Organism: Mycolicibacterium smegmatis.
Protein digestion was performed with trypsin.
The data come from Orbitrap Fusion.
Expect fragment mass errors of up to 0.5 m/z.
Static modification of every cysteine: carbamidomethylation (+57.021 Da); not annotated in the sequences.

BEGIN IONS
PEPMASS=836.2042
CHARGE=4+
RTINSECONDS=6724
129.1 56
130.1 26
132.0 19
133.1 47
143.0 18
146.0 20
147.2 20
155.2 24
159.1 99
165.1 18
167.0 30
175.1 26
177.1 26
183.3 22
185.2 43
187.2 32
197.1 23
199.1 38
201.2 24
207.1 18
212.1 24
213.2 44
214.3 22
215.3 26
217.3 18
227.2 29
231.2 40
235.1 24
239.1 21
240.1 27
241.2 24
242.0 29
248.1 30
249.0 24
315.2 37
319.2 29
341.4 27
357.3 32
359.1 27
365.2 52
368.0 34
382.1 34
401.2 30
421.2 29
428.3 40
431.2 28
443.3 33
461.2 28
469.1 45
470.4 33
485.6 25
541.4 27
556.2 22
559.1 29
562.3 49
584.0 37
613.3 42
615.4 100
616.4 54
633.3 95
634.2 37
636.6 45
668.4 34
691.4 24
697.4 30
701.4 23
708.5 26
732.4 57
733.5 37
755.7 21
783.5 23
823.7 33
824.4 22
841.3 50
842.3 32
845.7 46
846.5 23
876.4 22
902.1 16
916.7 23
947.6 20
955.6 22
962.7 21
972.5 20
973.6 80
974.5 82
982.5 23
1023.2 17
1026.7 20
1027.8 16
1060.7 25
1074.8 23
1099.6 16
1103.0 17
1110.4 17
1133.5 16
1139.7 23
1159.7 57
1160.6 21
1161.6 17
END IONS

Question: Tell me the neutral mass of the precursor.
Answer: 3340.788 Da; that is (m/z − 1.00728) times 4.

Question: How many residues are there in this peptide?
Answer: A total of 32 residues.

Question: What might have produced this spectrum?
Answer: {"DLKLNLGSIANTTELTEQQLWGALVATAAATK": 0.99}

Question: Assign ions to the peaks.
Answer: [(159.1, "Imm-W"), (633.3, "y7"), (973.6, "y11"), (1159.7, "y12"), (732.4, "y8"), (129.1, "y1-H2O"), (841.3, "b8"), (562.3, "y6"), (845.7, "y9"), (634.2, "y7 isotope"), (470.4, "b4"), (357.3, "b3"), (842.3, "b8 isotope"), (697.4, "b6"), (248.1, "y2"), (319.2, "y3"), (461.2, "y5"), (201.2, "a2"), (1139.7, "b11"), (846.5, "y9 isotope"), (955.6, "y11-H2O"), (824.4, "b8-NH3"), (1160.6, "y12 isotope"), (1026.7, "b19-H2O++")]